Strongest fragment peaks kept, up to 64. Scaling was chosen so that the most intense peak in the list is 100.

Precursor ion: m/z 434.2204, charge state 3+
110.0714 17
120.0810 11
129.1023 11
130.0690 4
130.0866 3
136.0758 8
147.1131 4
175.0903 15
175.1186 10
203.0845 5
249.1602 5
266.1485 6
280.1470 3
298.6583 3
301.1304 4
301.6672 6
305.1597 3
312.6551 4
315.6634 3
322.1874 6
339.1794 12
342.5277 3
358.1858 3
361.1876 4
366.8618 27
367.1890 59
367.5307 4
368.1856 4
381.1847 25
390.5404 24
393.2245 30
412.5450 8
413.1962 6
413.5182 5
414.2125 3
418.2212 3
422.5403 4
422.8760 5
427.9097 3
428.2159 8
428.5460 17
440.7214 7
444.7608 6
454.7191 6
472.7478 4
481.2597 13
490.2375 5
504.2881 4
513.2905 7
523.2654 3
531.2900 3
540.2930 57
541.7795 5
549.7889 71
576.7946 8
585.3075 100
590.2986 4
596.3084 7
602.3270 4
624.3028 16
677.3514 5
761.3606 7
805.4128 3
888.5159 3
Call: MAHRGAHFAFR (99%)
Theoretical neutral mass: 1299.6407 Da
Share of listed intensity explained: 71%
Stretches of unproven order: G5-A6
Fragment annotation: 585.3075 (y_10(2+)); 549.7889 (y_9(2+)); 540.2930 (y_4); 393.2245 (y_3); 366.8618 (y_9(3+)); 381.1847 (b_7(2+)); 390.5404 (y_10(3+)); 110.0714 (imm(H)); 428.5460 (parent-NH3(3+)); 624.3028 (b_6); 175.0903 (a_2); 481.2597 (y_8(2+)); 339.1794 (y_5(2+)); 120.0810 (imm(F)); 175.1186 (y_1); 428.2159 (parent-H2O(3+)); 576.7946 (y_10-NH3(2+)); 596.3084 (a_6); 761.3606 (b_7); 454.7191 (b_8(2+)); 413.1962 (int. GAHF); 322.1874 (y_2); 677.3514 (y_5); 490.2375 (b_9(2+)); 203.0845 (b_2); 312.6551 (b_6(2+)); 472.7478 (y_8-NH3(2+)); 805.4128 (y_7); 305.1597 (y_2-NH3); 523.2654 (y_4-NH3)

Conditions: Sample details: run type: standard. MS2 fragmentation method: HCD. The sample consists of synthetic peptides.